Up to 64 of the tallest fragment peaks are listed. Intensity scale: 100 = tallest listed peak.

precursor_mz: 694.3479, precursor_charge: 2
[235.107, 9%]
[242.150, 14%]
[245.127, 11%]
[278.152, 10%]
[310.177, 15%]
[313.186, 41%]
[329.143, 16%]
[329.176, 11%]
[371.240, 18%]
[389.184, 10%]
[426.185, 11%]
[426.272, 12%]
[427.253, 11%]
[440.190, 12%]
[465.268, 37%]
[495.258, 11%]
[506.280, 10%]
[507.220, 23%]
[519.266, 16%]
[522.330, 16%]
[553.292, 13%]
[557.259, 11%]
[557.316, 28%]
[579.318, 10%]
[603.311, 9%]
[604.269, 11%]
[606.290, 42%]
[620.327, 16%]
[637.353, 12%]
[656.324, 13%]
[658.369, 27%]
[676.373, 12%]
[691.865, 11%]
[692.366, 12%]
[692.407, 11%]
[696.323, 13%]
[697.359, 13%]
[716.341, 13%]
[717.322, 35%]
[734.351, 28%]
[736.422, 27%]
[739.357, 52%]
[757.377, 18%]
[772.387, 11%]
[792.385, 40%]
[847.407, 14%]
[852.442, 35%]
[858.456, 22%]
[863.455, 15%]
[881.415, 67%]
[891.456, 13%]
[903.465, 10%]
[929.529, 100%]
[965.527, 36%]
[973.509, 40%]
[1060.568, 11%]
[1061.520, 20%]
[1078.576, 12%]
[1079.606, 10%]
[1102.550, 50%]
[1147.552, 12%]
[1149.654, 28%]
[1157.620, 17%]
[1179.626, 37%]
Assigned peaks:
371.24  y3 +PVR
557.32  y4 +W
658.37  y5 +T
973.51  y8 +DSI
1102.55  y9 +E
Sequence: DAVEDSITWPVR
Chance of being right: 90%
Share of listed intensity explained: 12% | Residues whose order the peaks leave open: D1-V3, D5-I7, P10-R12
Likely also present: DIPMPLVTSGVEK, 2+, precursor 693.37. Ions: y6 620.33, y9 929.53, y10 1060.57, y11 1157.62

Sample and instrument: Sample organism: Arabidopsis thaliana. Conditions of this sample: extract: IgG bead affinity purification, in-gel tryptic digest. Digested with trypsin. MS used: maXis.